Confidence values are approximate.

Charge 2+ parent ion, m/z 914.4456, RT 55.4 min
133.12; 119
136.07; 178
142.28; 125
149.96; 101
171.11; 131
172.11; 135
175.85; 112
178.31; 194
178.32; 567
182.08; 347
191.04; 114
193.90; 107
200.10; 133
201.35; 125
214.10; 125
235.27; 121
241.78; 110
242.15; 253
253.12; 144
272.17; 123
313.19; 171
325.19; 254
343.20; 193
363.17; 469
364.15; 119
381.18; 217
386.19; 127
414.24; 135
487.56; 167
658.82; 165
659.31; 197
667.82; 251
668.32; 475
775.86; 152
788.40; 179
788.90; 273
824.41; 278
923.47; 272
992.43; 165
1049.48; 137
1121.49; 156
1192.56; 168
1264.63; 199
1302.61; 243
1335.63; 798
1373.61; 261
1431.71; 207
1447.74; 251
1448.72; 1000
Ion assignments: 182.08 (y1); 253.12 (y2); 381.18 (y3); 171.11 (b2); 242.15 (b3); 343.20 (b4); 667.82 (b14++); 788.40 (b16++); 363.17 (y3-H2O); 325.19 (b4-H2O); 658.82 (b14-H2O++); 659.31 (b14-NH3++); 313.19 (AIQ internal); 136.07 (immonium Y); 788.90 (b16++ M+1)
Call: LGATLANSGHPEDAIQAY
Reliability: 0.90
Formula: C79H122N22O28
Precursor error: -1.8 ppm
Share of listed intensity explained: 31%
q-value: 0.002
Neutral mass: 1826.877 Da
Residues the ladder does not order: L1-G2, L5-A14

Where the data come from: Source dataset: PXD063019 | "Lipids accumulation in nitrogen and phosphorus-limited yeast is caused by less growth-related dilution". The study covers Yarrowia lipolytica and Rhodotorula toruloides. The sample: strain: IFO0880; material: cells; method: label-free data-dependent acquisition, Orbitrap Fusion Lumos. Enzymatic digestion was performed using trypsin. Ion dissociation was performed by HCD.